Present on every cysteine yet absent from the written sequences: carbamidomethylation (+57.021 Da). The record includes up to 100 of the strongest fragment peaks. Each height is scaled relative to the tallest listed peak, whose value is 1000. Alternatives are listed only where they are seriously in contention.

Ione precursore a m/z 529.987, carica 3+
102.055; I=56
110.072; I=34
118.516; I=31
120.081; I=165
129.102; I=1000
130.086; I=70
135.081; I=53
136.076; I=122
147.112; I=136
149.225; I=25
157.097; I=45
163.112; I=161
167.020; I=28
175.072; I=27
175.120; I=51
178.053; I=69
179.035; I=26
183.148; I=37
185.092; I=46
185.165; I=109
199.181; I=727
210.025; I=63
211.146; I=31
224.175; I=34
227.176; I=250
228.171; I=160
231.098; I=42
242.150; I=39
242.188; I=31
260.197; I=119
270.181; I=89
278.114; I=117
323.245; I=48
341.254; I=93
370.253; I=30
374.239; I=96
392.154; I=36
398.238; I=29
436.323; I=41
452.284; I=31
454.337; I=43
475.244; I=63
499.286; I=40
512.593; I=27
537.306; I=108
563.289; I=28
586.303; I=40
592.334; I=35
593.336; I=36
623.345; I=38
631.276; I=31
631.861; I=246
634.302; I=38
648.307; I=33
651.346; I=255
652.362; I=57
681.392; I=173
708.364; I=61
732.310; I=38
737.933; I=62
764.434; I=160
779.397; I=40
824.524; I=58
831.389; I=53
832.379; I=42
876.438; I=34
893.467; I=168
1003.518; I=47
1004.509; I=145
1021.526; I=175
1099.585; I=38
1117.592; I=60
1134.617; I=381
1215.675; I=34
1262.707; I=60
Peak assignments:
imm. E 102.055
y1-H2O 129.102
y1-NH3 130.086
imm. Y 136.076
y1 147.112
a2 199.181
b2 227.176
int(VK) 228.171
int(LQ) 242.150
y2-H2O 242.188
y2 260.197
int(NY) 278.114
int(LVK) 341.254
y3 374.239
int(NYN) 392.154
b4-H2O 436.323
b4 454.337
int(KLQE) 499.286
y4 537.306
y10-NH3 2+ 623.345
y10 2+ 631.861
y5 651.346
y11 2+ 681.392
y12 2+ 737.933
y6 764.434
b7 824.524
y7-NH3 876.438
y7 893.467
y8-H2O 1003.518
y8-NH3 1004.509
y8 1021.526
y9-NH3 1117.592
y9 1134.617
y10 1262.707
Call: LLVKLQELNYNLK
Confidence: 0.99
Mods: none
Molecular formula: C74H126N18O20
Matched intensity: 73%
Source protein: Signal transducer and activator of transcription 1-alpha/beta (STAT1, P42224)
Location: 347-359
Order not fixed by the main ion series: none

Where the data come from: For digestion, trypsin was used. Fragment spectra were generated by HCD and measured on Q Exactive.